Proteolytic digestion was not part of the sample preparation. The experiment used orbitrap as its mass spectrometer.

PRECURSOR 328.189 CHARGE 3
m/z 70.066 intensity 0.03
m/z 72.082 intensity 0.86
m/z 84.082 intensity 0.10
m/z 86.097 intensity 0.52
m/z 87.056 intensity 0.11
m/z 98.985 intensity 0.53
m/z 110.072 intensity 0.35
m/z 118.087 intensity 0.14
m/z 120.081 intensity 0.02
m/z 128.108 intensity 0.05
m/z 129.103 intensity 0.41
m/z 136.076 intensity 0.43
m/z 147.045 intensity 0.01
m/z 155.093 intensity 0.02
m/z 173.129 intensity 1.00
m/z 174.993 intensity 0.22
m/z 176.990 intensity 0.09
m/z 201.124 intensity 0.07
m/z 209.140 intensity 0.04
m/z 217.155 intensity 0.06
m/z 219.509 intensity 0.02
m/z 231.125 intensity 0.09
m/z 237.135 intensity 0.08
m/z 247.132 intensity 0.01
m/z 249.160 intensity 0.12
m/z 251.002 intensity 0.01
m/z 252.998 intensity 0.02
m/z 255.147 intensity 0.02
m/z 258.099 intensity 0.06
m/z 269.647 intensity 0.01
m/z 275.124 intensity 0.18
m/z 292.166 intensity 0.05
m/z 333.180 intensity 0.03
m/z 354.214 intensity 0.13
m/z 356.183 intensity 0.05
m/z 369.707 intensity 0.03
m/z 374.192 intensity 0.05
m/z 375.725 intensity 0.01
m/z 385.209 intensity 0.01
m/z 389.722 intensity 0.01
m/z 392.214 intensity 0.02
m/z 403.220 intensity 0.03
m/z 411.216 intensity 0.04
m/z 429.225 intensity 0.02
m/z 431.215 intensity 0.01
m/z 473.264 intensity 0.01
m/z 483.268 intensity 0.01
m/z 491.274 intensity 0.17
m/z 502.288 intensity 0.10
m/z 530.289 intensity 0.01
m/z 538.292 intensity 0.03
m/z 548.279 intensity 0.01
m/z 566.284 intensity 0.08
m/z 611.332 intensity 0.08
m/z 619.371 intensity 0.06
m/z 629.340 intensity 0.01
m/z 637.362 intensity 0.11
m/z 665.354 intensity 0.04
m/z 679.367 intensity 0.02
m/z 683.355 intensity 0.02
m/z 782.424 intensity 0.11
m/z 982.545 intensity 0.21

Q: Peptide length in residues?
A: It contains 8 residues.

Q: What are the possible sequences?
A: SLYKHHVV [99%]

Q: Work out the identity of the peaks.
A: 72.082 Imm-V, 84.082 Imm-K-NH3, 86.097 Imm-L/I, 110.072 Imm-H, 118.087 y1, 136.076 Imm-Y, 173.129 a2, 201.124 b2, 209.140 int. HV-CO, 217.155 y2, 237.135 int. HV, 247.132 int. HH-CO, 275.124 int. HH, 292.166 int. YK, 354.214 y3, 374.192 int. HHV, 403.220 int. KHH, 429.225 int. YKH, 473.264 y4-H2O, 491.274 y4, 502.288 int. KHHV, 566.284 int. YKHH, 611.332 b5-H2O, 619.371 y5, 629.340 b5, 782.424 y6, 982.545 prec

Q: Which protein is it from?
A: Zinc finger protein 143 (ZNF143, P52747), residues 403 to 410 (not unique: other genes encoding it, 1).

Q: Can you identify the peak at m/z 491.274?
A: The ion y4 accounts for m/z 491.274: the last 4 residues (HHVV), charge 1+.